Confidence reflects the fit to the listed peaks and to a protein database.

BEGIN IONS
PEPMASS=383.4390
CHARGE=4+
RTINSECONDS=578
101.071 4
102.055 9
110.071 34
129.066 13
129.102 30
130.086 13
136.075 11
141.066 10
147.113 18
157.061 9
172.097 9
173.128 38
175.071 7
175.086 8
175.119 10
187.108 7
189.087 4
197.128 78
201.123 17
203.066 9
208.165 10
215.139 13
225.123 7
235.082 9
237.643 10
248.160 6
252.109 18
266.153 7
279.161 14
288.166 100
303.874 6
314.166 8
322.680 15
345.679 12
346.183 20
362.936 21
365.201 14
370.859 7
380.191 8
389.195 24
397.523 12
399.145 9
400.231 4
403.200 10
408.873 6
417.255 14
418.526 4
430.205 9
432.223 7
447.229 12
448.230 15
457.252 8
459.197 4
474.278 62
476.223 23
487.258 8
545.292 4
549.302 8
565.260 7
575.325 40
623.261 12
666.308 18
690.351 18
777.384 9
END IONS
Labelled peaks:
- y1 +K, 147.113
- y3 +NR, 417.255
- y4 +G, 474.278
- y4++, 237.643
- y5 +T, 575.325
- y5++, 288.166
- y6 +D, 690.351
- y6++, 345.679
- y7 +S, 777.384
- y7++, 389.195
- y11+++, 430.205
- y1-H2O, 129.102
- y1-NH3, 130.086
- y3-NH3, 400.231
- y4-NH3, 457.252
- y5-H2O++, 279.161
- y7-H2O++, 380.191
- b2-H2O, 225.123
- b4-H2O, 476.223
- b5-H2O, 623.261
- a1, 102.055
- a2, 215.139
- int LS-CO, 173.128
- int SD-CO, 175.071
- int LS, 201.123
- int SD, 203.066
- int NH, 252.109
- int NHM[Oxidation], 399.145
- immonium H, 110.071
Candidate sequences:
* ELNHM[Oxidation]LSDTGNRK (99%)
Modified residues: oxidation on M5
Chemical formula: C61H103N21O23S
Precursor mass error: +0.8 ppm
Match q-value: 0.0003
From protein: Protein S100-A16 (S100A16, Q96FQ6)
Residues: 45-57
Residues whose order the peaks leave open: E1-L2, N3-L6, N11-R12

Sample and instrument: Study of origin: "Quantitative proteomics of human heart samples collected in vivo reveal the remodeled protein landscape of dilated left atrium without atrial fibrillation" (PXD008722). In terms of species, the sample is from Homo sapiens. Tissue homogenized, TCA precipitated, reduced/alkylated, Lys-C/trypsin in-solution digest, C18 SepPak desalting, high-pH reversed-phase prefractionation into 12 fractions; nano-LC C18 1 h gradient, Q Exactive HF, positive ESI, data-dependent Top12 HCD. Peptides were generated by digestion with trypsin. Fragmentation was carried out by HCD.